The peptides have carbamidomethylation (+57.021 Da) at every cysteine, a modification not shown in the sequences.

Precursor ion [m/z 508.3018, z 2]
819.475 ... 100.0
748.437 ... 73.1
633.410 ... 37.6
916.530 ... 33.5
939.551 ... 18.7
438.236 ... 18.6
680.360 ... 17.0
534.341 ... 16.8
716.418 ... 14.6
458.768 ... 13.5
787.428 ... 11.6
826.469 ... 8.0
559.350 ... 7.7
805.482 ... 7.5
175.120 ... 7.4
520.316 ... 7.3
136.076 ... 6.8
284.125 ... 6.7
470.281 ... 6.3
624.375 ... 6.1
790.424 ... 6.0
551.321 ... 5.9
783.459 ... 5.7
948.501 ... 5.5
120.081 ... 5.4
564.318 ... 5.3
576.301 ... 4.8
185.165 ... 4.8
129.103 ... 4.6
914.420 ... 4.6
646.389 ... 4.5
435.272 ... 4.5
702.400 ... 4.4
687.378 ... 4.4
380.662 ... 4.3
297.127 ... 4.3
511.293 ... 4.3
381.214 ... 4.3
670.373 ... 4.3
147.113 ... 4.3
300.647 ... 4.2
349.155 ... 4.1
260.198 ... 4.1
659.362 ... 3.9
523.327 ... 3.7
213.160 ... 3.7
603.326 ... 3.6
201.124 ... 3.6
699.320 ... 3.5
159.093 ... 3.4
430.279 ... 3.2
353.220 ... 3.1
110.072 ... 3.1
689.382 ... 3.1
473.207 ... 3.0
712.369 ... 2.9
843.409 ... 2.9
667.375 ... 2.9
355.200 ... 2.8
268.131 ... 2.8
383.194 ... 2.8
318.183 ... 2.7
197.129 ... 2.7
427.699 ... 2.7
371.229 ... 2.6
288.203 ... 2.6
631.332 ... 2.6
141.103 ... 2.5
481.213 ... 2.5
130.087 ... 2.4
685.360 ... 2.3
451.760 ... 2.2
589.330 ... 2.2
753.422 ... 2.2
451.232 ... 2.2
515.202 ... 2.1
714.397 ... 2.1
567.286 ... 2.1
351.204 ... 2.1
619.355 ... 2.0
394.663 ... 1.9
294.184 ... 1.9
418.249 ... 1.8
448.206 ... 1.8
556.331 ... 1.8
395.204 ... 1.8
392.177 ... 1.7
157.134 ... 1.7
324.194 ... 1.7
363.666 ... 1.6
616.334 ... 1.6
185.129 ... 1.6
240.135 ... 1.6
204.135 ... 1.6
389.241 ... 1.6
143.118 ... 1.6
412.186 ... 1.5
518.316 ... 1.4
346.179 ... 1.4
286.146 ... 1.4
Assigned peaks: 120.081 [immonium F], 175.120 [y(1)], 197.129 [b(2)], 284.125 [internal PAD], 288.203 [y(2)], 355.200 [a(4)], 383.194 [b(4)], 418.249 [y(3)-17], 435.272 [y(3)], 458.768 [y(8)^2], 534.341 [y(4)], 633.410 [y(5)], 748.437 [y(6)], 819.475 [y(7)], 916.530 [y(8)]
Candidate: VPADVVFLR (prob. 99%)
Monoisotopic mass: 1014.5862 Da
Backbone bonds with an ion: 8 of 8
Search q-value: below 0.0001
Precursor neutral mass: 1014.589 Da
Order not fixed by the main ion series: none

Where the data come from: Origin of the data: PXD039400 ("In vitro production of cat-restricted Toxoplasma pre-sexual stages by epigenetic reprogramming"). Organisms in this study: Homo sapiens and Toxoplasma gondii RH. Experimental condition: strain: RH AP2XII-1 mAID / AP2XI-2 mAID; material: infected human foreskin fibroblast cells; genotype: AP2XII-1 and AP2XI-2 conditional double knockdown (auxin-inducible degron); treatment: indole-3-acetic acid (AP2 depletion); time: 48 h; medium: DMEM with 10% fetal bovine serum. The proteins had been digested by trypsin. Instrument = Q Exactive HF.